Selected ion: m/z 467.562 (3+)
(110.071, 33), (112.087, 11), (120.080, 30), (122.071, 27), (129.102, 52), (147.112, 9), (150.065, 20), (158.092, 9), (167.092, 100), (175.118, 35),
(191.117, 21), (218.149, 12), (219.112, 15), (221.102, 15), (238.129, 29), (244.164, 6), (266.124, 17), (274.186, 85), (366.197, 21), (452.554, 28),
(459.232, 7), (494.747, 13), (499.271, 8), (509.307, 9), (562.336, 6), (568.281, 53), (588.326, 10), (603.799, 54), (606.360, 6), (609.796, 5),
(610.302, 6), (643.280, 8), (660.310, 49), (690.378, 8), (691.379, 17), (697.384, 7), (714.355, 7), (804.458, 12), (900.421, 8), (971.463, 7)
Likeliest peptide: [Carbamidomethyl]-HAFAGESQANRR, weak, 50%; or H[Carbamidomethyl]AFAGESQANRR, weak, 40%
Protein's organism: Nitrospira moscoviensis
Neutral mass: 1399.664 Da
Annotation, assuming the first:
110.071: imm H
112.087: imm R-NH3
120.080: imm F
158.092: y1-NH3+
167.092: a1+
175.118: y1+
191.117: int AF-CO
219.112: int AF
238.129: a2+
266.124: b2+
366.197: y6++
459.232: y8++
494.747: y9++
499.271: y4-NH3+
568.281: y10++
603.799: y11++
714.355: y6-NH3+
900.421: y8-NH3+
971.463: y9-NH3+

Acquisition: The sample was sourced from Nitrospira moscoviensis. Sample details: run type: fraction series; strain: M-1; genome: NZ_CP011801.1; material: cells; medium: NOB mineral salts medium with nitrite; setting: membrane bioreactor, steady state; extract: soluble protein fraction, high pH reversed-phase fractionated; fraction: high pH fraction 3. Digestion of the proteins employed trypsin. The mass spectrometer used for acquisition was Q Exactive.